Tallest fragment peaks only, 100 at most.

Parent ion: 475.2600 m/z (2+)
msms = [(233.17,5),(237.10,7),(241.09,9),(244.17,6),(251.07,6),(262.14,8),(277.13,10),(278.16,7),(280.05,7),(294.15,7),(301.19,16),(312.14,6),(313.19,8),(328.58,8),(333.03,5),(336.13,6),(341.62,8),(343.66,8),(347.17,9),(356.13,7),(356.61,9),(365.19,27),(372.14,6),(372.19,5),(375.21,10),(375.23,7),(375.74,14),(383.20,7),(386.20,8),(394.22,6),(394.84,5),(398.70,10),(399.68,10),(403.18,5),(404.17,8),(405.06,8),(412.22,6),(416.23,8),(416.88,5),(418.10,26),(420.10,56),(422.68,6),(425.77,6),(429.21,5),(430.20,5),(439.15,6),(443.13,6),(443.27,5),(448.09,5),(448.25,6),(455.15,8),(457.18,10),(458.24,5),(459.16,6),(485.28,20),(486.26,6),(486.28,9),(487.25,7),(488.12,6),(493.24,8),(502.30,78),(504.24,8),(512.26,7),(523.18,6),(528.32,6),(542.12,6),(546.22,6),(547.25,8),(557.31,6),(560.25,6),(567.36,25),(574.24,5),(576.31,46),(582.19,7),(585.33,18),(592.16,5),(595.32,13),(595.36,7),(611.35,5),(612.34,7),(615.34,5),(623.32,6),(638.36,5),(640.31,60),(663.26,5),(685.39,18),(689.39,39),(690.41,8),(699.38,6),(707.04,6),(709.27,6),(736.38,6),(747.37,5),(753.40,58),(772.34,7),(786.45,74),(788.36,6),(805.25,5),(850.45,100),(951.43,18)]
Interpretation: VPLFQAM[Oxidation]K
Match probability: 0.99
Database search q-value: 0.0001
From protein: Epiplakin 1 (EPPK1, A0A3Q1LMV9)
Location: 374-381
Measured neutral mass: 948.505 Da
Residues whose order the peaks leave open: M7-K8
Peak annotations:
294.15  y2
301.19  y3-CH4SO
365.19  y3
443.27  p-CH4SO^2
493.24  y4
557.31  int PLFQA
585.33  b5
638.36  b6-H2O
640.31  y5
689.39  y6-CH4SO
736.38  y6-NH3
753.40  y6
786.45  y7-CH4SO
850.45  y7

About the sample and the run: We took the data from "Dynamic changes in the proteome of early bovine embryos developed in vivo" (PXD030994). Species sampled: Bos taurus. Conditions of this sample: strain: Holstein (donor dams); material: pooled embryos; setting: developed in vivo; time: blastocyst. The proteins underwent trypsin digestion. The data come from timsTOF Pro.